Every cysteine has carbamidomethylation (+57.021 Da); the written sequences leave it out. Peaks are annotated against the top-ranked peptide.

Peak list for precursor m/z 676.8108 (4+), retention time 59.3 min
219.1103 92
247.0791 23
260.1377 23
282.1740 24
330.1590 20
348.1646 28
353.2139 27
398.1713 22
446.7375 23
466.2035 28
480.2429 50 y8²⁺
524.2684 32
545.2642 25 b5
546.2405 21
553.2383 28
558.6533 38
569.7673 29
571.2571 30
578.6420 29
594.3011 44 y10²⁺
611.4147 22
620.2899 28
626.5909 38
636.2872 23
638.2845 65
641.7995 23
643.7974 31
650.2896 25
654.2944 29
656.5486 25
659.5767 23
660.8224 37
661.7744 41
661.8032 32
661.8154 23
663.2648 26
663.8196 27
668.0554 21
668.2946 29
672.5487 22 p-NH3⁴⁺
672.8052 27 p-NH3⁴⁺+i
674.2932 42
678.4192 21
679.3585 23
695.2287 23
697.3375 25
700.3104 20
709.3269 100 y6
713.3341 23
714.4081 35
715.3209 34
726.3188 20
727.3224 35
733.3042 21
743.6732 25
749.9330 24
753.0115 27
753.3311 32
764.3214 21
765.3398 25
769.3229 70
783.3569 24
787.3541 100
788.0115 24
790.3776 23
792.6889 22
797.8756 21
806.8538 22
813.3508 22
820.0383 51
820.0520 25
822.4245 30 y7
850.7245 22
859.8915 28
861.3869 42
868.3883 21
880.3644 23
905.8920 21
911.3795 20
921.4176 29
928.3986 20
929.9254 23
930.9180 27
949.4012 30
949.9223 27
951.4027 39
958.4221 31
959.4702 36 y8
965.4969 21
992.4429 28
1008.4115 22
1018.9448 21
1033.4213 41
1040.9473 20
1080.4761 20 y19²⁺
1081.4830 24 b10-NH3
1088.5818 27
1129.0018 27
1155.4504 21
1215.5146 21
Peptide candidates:
1) MVVSQIDGHMSGQM(ox)VEHLMNSVMK 25%
2) M(ox)VVSQIDGHMSGQMVEHLMNSVMK 20%
3) MVVSQIDGHM(ox)SGQMVEHLMNSVMK 20%

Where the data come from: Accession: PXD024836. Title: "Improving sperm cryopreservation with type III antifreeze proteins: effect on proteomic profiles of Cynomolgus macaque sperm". Recorded for this sample: organism: Macaca fascicularis; material: sperm. Enzyme used for proteolysis: trypsin. Mass spectrometer: timsTOF Pro.